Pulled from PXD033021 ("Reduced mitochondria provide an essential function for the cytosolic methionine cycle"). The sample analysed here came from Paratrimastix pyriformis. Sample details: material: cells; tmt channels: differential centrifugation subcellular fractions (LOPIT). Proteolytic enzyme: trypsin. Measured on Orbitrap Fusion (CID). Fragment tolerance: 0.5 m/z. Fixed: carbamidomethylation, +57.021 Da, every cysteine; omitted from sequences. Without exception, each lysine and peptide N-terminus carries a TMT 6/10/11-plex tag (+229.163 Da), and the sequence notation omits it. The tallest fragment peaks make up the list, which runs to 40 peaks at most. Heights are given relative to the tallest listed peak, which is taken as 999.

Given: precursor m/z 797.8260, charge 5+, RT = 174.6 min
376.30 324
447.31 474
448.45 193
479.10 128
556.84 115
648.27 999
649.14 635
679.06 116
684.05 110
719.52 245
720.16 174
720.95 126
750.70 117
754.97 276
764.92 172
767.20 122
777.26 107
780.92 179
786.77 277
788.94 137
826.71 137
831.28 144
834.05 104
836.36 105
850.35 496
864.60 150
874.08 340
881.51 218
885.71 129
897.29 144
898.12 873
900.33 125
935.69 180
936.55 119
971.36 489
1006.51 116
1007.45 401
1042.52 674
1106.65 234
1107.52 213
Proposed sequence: APELAVFEAEVEAAAAAAAAEPPAAAAPAPAPAEGSAAK [uncertain, 60%]
Peak annotations: 648.27 = y12(2+), 1042.52 = b20(2+), 447.31 = y2, 376.30 = y1, 754.97 = y15(2+), 719.52 = y14(2+), 1106.65 = b21(2+), 448.45 = y2 isotope, 1006.51 = b19(2+), 684.05 = y13(2+)